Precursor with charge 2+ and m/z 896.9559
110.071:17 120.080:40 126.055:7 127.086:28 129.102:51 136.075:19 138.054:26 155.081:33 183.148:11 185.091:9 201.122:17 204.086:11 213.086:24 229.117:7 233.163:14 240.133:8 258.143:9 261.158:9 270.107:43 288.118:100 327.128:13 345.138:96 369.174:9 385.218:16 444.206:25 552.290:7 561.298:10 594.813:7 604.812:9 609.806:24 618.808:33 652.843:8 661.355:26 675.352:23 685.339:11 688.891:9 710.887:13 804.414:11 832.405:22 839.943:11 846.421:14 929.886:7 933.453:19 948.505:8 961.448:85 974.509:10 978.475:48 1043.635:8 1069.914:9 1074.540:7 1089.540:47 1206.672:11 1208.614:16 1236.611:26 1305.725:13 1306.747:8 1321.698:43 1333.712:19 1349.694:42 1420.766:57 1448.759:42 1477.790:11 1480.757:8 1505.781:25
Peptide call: DIRWNFEKFLVGPDG
Confidence in the match: near certain, 99%
Share of listed intensity explained: 72% | Residues whose order the peaks leave open: D1-I2, W4-N5, P13-G15
Marked peaks: 288.118 = y(3) | 345.138 = y(4) | 961.448 = b(7) | 1420.766 = a(11) | 1089.540 = b(8) | 270.107 = y(3)-H2O | 1321.698 = a(10) | 1349.694 = b(10) | 1448.759 = b(11) | 120.080 = imm(F) | 155.081 = GP internal | 618.808 = b(9)(2+) | 127.086 = GP-CO internal | 1236.611 = b(9) | 1505.781 = b(12) | 444.206 = y(5) | 609.806 = b(9)-H2O(2+) | 213.086 = PD internal | 675.352 = b(10)(2+) | 832.405 = b(6) | 933.453 = a(7) | 201.122 = a(2) | 385.218 = b(3) | 1208.614 = a(9) | 233.163 = FL-CO internal | 327.128 = y(4)-H2O | 1477.790 = a(12) | 685.339 = b(5) | 804.414 = a(6) | 258.143 = EK internal | 185.091 = PD-CO internal | 261.158 = FL internal | 369.174 = VGPD internal | 240.133 = EK-H2O internal | 229.117 = b(2)

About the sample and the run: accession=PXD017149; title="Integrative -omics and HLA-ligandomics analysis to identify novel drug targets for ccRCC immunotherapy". Sample from Homo sapiens. Experimental condition: material: tumor tissue; clinical group: clear cell renal cell carcinoma; extract: HLA class II peptides (Tü39 and L243 immunoprecipitation). Prep note: protease digestion skipped. Fragment spectra were generated by HCD and measured on LTQ Orbitrap.